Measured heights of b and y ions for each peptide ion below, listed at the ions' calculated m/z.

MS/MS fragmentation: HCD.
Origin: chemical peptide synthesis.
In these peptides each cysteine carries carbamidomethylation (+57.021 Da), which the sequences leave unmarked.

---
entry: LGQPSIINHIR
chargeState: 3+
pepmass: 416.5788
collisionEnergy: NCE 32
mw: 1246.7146
mass_to_charge: [171.11,175.12,213.13,270.16,288.20,299.17,326.70,383.24,425.26,426.76,475.28,483.26,537.31,539.30,652.39,765.47,852.51,949.56]
rel: [27,27,4,5,19,14,15,12,27,21,78,1,1,81,100,39,73,45]
ann: ["b2","y1","y3++","y4++","y2","b3","y5++","y6++","y3","y7++","y8++","b5","b10++","y4","y5","y6","y7","y8"]

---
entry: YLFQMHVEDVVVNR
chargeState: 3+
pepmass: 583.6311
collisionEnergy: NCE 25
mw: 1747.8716
mass_to_charge: [175.12,277.15,388.23,487.30,533.79,582.26,586.37,599.31,663.34,701.39,736.87,793.41,830.44,929.51,1066.56]
rel: [2,17,4,6,4,2,2,5,7,4,100,16,5,3,2]
ann: ["y1","b2","y3","y4","y9++","b9++","y5","y10++","y11++","y6","y12++","y13++","y7","y8","y9"]

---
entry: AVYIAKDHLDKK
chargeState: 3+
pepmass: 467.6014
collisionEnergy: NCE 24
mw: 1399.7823
mass_to_charge: [147.11,171.11,275.21,320.69,334.18,442.25,477.77,534.31,563.80,615.85,627.85,640.38,665.38,755.40,954.54]
rel: [2,12,7,1,4,1,12,17,8,100,2,1,4,1,2]
ann: ["y1","b2","y2","y5++","b3","y7++","y8++","y9++","b10++","y10++","b11++","y5","y11++","y6","y8"]

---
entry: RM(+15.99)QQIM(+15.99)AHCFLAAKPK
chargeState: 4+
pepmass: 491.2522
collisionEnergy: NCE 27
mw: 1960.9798
mass_to_charge: [147.11,216.60,222.15,244.17,257.67,280.63,304.14,314.21,337.18,372.26,396.84,410.69,430.55,432.20,443.30,467.76,468.25,514.33,514.74,536.29,560.26,571.81,594.76,627.42,645.33,668.29,673.35,701.87,724.83,760.35,765.90,774.49,795.87,934.52]
rel: [4,7,4,33,12,20,7,3,9,10,3,6,3,16,38,1,6,100,4,12,45,14,20,10,72,85,6,28,22,4,3,3,3,3]
ann: ["y1","b3++","y4++","y2","y5++","b4++","b2","y6++","b5++","y3","b9+++","b6++","y11+++","b3","y4","y8++","y12+++","y5","b8++","y9++","b4","y10++","b9++","y6","y11++","b10++","b5","y12++","b11++","b12++","y13++","y7","b13++","y8"]

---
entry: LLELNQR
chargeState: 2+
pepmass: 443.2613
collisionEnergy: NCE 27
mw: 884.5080
mass_to_charge: [175.12,227.18,303.18,356.22,386.72,417.22,530.30,659.35,772.43]
rel: [3,24,3,5,4,11,26,100,19]
ann: ["y1","b2","y2","b3","y6++","y3","y4","y5","y6"]

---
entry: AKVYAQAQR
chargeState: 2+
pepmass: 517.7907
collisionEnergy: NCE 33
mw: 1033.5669
mass_to_charge: [175.12,200.14,299.21,303.18,374.21,462.27,482.27,502.27,573.31,736.37,835.44]
rel: [8,38,21,2,5,3,9,12,36,100,99]
ann: ["y1","b2","b3","y2","y3","b4","y8++","y4","y5","y6","y7"]

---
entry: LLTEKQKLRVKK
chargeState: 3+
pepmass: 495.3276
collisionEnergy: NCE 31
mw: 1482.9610
mass_to_charge: [147.11,227.18,275.21,328.22,450.31,514.36,530.38,578.88,629.40,643.46,669.43,685.95,771.56,899.61]
rel: [6,13,1,1,2,10,1,8,100,2,10,28,2,2]
ann: ["y1","b2","y2","b3","y7++","y8++","y4","y9++","y10++","y5","b11++","y11++","y6","y7"]

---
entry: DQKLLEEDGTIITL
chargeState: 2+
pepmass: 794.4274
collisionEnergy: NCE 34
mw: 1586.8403
mass_to_charge: [132.10,233.15,244.09,346.23,372.19,485.27,514.75,565.27,598.36,727.40,728.88,856.44,971.47,1028.49,1129.54,1242.62,1355.71]
rel: [16,100,19,6,12,33,2,6,26,12,1,10,8,6,23,11,1]
ann: ["y1","y2","b2","y3","b3","b4","b9++","b10++","b5","b6","b13++","b7","b8","b9","b10","b11","b12"]

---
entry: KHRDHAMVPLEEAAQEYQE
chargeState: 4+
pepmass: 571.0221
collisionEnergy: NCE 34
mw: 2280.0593
mass_to_charge: [148.06,276.12,325.84,358.19,373.20,438.72,438.90,439.18,481.91,488.25,505.59,529.27,536.78,537.29,571.95,593.32,614.97,657.84,674.35,722.36,745.39,757.88,793.40,857.43,876.43,921.95,975.49]
rel: [87,14,1,9,4,19,6,2,9,100,5,2,27,19,4,47,2,54,7,48,4,33,20,11,5,9,20]
ann: ["y1","y2","b8+++","b9+++","b6++","b7++","b11+++","y3","b12+++","b8++","b13+++","b14+++","b9++","b4","b15+++","b10++","b16+++","b11++","b5","b12++","b6","b13++","b14++","b15++","b7","b16++","b8"]

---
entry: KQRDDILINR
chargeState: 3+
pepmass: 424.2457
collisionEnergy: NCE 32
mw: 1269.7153
mass_to_charge: [175.12,201.63,258.17,264.65,289.16,322.16,378.70,402.25,435.25,507.79,515.33,528.29,571.82,628.41,643.32,743.44,756.40,858.47,869.48]
rel: [29,2,3,4,28,41,11,89,5,13,77,2,100,31,26,9,12,4,5]
ann: ["y1","y3++","y4++","b4++","y2","b5++","b6++","y3","b7++","y8++","y4","b4","y9++","y5","b5","y6","b6","y7","b7"]

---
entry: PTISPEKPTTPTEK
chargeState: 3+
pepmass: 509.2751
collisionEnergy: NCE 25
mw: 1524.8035
mass_to_charge: [147.11,199.11,276.16,312.19,377.21,387.21,399.22,425.74,451.25,474.26,476.26,496.28,515.77,526.78,564.30,575.30,607.82,625.32,625.83,664.36,676.35,690.36,714.88,753.41,773.40,901.50,1052.56,1127.59,1214.63]
rel: [12,52,3,10,4,92,24,4,12,15,2,3,2,2,72,8,90,31,2,100,11,3,94,15,74,4,1,3,2]
ann: ["y1","b2","y2","b3","b7++","y7++","b4","b8++","y8++","y4","b9++","b5","y9++","b10++","y10++","y5","y11++","b6","b12++","y12++","y6","b13++","y13++","b7","y7","y8","b10","y10","y11"]

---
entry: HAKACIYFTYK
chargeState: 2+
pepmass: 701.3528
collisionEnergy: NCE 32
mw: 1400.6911
mass_to_charge: [147.11,209.10,310.18,337.20,341.18,408.24,411.22,422.71,496.24,546.77,558.29,568.27,597.30,628.30,632.82,681.35,721.36,834.44,844.41,991.48,994.47,1065.51,1092.53,1193.60,1255.59,1264.64]
rel: [27,100,30,6,2,4,23,3,2,3,15,4,7,2,11,9,14,5,11,8,12,32,10,43,4,19]
ann: ["y1","b2","y2","b3","b6++","b4","y3","b7++","b8++","b9++","y4","b5","y9++","b10++","y10++","b6","y5","y6","b7","b8","y7","y8","b9","y9","b10","y10"]

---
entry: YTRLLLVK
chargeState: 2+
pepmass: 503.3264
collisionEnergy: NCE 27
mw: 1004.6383
mass_to_charge: [147.11,246.18,265.12,324.20,359.27,380.74,421.22,421.79,430.27,472.35,534.30,585.43,647.39,741.53,760.47,859.54]
rel: [100,40,2,5,10,12,3,3,4,2,3,3,24,2,94,94]
ann: ["y1","y2","b2","b5++","y3","b6++","b3","y7++","b7++","y4","b4","y5","b5","y6","b6","b7"]